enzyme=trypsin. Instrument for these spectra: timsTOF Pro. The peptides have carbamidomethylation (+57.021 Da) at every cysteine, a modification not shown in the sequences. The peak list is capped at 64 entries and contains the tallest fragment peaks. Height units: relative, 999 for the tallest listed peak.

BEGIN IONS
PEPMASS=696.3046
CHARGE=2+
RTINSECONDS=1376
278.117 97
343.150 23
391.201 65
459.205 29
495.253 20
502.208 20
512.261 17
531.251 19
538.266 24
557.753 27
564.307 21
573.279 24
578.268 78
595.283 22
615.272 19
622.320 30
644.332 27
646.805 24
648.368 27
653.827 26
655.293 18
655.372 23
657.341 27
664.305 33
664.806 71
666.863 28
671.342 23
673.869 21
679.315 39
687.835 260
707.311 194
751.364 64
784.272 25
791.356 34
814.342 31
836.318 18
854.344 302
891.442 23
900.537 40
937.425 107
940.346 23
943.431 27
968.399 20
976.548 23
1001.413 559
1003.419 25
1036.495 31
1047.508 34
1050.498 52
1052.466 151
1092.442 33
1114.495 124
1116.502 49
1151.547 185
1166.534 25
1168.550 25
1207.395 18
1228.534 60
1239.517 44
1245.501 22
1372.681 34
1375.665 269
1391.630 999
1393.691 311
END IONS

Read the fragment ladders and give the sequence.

The precursor ion (m/z 696.3046, charge 2+) has a neutral mass of 1390.595 Da.

y-ion ladder, read starting at the C-terminus, from H2O plus a proton (19.018):
y? 578.268: +559.250 = an open gap
y? 707.311: +129.043 = E
y? 854.344: +147.033 = M(+15.99)
y? 1001.413: +147.069 = F
y? 1114.495: +113.082 = L/I
y? 1228.534: +114.039 = N
Remainder from the last y ion to MH+: 163.07 = Y

b ladder from the N-terminus, baseline proton = 1.007:
b2 278.117: +277.110 = possibly N + Y (order not shown)
b3 391.201: +113.084 = L/I
b4 538.266: +147.065 = F
b6 814.342: +276.076 = possibly E + M(+15.99) (order not shown)
b? 1245.501: +431.159 = an open gap
Mass difference, last b ion to MH+ minus H2O: 128.09 = K

Together the steps give YNLFM[+15.9949]E[gap 431.159]K, with each open stretch written as its mass. Each L may be isoleucine.

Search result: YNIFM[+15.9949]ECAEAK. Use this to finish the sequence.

431.159 = C[+57.0215]AEA (calculated 431.147)
Peptide mass: 1390.590 Da (calculated).

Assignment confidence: 0.99
Ions assigned: y5 = 578.268, y6 = 707.311, y7 = 854.344, y8 = 1001.413, y9 = 1114.495, y9 2+ = 557.753, y10 = 1228.534, b2 = 278.117, b3 = 391.201, b4 = 538.266, b6 = 814.342, b10 = 1245.501, y7-H2O = 836.318, y9-CH4SO = 1050.498, precursor-CH4SO 2+ = 664.305